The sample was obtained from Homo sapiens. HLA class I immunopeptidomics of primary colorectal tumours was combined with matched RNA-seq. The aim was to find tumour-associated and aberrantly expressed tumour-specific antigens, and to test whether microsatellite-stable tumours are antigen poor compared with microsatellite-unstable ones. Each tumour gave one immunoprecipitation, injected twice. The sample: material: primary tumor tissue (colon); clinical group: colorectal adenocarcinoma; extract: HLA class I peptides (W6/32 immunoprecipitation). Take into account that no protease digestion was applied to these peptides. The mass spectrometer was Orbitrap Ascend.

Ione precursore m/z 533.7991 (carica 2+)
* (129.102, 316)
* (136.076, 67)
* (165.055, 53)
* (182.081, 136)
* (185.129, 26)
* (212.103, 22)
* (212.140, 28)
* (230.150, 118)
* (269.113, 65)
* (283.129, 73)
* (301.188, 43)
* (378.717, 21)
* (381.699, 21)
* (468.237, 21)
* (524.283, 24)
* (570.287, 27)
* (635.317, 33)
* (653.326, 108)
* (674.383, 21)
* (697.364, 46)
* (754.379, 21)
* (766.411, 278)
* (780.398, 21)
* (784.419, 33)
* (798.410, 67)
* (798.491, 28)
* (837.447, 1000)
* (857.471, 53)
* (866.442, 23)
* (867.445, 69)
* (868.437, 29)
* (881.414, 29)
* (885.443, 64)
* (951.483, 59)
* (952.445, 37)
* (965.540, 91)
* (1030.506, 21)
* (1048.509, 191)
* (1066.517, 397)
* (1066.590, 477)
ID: TKALERVSY
Confidence: high
Intensity explained: 59%; Bond coverage: 7 of 8; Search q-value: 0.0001; From protein: Protein sel-1 homolog 1 (SEL1L, Q9UBV2); Position in protein: 219-227; Precursor neutral mass: 1065.584 Da; Order not fixed by the main ion series: R6-V7
Ion assignments: 136.076 imm Y; 182.081 y1; 185.129 int(AL); 212.140 b2-H2O; 230.150 b2; 269.113 y2; 301.188 b3; 524.283 y4; 635.317 y5-H2O; 653.326 y5; 766.411 y6; 798.491 b7; 837.447 y7; 965.540 y8; 1066.590 p